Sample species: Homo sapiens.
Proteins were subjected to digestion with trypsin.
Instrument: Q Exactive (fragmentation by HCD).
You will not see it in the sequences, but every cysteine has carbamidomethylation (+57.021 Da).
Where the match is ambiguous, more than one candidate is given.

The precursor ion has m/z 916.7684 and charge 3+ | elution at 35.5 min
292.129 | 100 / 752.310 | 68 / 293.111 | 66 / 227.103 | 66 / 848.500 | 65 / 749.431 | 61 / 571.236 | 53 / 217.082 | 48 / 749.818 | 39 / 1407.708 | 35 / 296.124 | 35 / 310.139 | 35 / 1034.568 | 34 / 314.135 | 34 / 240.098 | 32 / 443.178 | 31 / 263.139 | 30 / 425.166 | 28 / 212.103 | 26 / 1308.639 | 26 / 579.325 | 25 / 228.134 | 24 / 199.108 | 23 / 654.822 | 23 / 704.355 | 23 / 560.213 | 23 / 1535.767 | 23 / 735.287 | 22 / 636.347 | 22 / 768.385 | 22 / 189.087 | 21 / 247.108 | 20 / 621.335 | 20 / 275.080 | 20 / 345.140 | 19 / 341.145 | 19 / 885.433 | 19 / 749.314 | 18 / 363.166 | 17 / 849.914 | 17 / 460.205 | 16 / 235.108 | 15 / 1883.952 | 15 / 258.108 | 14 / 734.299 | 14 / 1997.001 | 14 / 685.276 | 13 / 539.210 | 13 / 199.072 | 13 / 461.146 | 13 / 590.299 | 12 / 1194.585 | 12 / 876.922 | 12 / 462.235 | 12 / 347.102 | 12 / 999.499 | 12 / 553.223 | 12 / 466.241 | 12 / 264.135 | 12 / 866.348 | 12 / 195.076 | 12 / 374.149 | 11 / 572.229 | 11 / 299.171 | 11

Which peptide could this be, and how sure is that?
1. VTQHLGIVGECNVQYALNPESEQY (99%)

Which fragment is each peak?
[(292.129, "y2-18"), (752.310, "y6"), (293.111, "y2-17"), (227.103, "internal PE"), (848.500, "b8"), (749.431, "b7"), (571.236, "internal PESEQ"), (217.082, "internal ES"), (1407.708, "b13"), (296.124, "internal PES-18"), (310.139, "y2"), (1034.568, "b10"), (314.135, "internal PES"), (240.098, "internal EQ-18"), (443.178, "internal PESE"), (212.103, "internal NP"), (1308.639, "b12"), (579.325, "b5"), (228.134, "internal VQ"), (199.108, "internal PE-28"), (654.822, "b12^2+"), (704.355, "b13^2+"), (1535.767, "b14"), (735.287, "y6-17"), (636.347, "b6"), (768.385, "b14^2+"), (189.087, "internal ES-28"), (275.080, "internal CN"), (345.140, "internal SEQ"), (341.145, "internal NPE"), (885.433, "b16^2+"), (363.166, "internal QYA"), (849.914, "b15^2+"), (235.108, "internal YA"), (258.108, "internal EQ"), (734.299, "y6-18"), (1997.001, "b18"), (199.072, "internal ES-18"), (461.146, "internal GECN"), (1194.585, "b11"), (876.922, "b16-17^2+"), (462.235, "internal VQYA"), (347.102, "internal GEC"), (466.241, "b4"), (866.348, "y7"), (374.149, "internal CNV"), (299.171, "internal ALN")]